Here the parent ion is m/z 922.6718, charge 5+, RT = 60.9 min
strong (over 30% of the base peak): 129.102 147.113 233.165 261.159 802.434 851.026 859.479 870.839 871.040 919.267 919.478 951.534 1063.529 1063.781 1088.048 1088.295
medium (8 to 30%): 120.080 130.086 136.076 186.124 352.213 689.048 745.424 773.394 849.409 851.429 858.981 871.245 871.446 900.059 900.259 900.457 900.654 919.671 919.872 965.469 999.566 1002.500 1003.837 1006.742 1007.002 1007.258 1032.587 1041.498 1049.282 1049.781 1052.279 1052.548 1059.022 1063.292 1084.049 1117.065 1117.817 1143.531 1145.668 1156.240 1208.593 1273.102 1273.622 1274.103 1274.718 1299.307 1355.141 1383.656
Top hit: LFVGGIKEDTEEHHLRDYFEEYGKIDTIEIITDRQSGKK - 0.90
Chemical formula: C205H318N54O67
Calculated mass: 4608.3136 Da
Precursor error: +1.9 ppm
Intensity explained: 42%
Cleavages seen: 12 of 38
Species: Homo sapiens
Observed mass: 4608.323 Da
Identified fragments:
* 120.080 = imm F
* 129.102 = y(1)-H2O
* 130.086 = y(1)-NH3
* 136.076 = imm Y
* 147.113 = y(1)
* 233.165 = a(2)
* 261.159 = b(2)
* 352.213 = y(6)(2+)
* 689.048 = y(18)(3+)
* 802.434 = y(14)(2+)
* 858.981 = y(15)(2+)
* 859.479 = y(15)(2+) isotope
* 900.059 = y(38)(5+)
* 900.259 = y(38)(5+) isotope
* 900.457 = y(38)(5+) 2nd isotope
* 900.654 = y(38)(5+) 3rd isotope
* 919.267 = prec-NH3(5+)
* 951.534 = y(17)(2+)
* 1032.587 = y(9)
* 1145.668 = y(10)
* 1208.593 = b(20)(2+)
* 1273.102 = b(21)(2+)
* 1274.718 = y(11)

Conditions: In terms of species, the sample is from Homo sapiens. Recorded for this sample: clinical group: histologically normal; time: fetal; material: ovary; extract: basic reversed-phase peptide fractionation; method: basic reversed-phase fractionation, LTQ Orbitrap Elite; fraction: 15. Digestion: trypsin. Frag. method: HCD.